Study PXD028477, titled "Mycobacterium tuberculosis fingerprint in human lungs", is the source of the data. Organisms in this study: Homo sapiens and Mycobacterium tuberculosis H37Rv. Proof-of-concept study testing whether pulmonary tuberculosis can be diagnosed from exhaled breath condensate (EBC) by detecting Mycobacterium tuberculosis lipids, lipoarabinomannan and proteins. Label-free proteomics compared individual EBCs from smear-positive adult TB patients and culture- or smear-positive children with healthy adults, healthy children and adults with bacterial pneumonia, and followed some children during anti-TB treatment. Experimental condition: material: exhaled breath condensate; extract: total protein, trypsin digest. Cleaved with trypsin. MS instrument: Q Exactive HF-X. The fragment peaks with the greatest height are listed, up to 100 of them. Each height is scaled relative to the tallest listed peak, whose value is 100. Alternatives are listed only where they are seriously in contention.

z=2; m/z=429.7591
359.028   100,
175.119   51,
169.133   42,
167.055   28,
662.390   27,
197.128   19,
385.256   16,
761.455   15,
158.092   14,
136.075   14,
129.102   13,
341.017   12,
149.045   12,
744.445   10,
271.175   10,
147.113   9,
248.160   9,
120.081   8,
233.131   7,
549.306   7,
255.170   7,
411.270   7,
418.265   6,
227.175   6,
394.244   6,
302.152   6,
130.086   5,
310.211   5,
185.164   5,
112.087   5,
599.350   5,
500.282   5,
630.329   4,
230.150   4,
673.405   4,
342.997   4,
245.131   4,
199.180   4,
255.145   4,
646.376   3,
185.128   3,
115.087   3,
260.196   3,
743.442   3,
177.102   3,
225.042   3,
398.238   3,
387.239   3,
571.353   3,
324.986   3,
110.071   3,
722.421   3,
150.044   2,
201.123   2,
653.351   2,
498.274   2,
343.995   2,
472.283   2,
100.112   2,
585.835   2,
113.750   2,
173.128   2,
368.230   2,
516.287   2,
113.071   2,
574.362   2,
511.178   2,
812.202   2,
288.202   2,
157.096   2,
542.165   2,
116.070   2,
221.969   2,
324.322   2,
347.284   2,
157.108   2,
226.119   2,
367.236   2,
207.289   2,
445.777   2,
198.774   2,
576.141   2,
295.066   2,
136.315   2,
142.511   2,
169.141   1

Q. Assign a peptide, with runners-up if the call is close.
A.
#1 PVLMGITK, probability 0.99

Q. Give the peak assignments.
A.
  129.102 y1-H2O
  130.086 y1-NH3
  147.113 y1
  169.133 a2
  197.128 b2
  201.123 y4-NH3++
  230.150 y2-H2O
  248.160 y2
  302.152 internal LMG
  310.211 b3
  418.265 y4
  498.274 b5
  549.306 y5
  662.390 y6
  743.442 y7-H2O
  761.455 y7

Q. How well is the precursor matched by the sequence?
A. By calculation the m/z is 429.7595, which means an error of -0.9 ppm.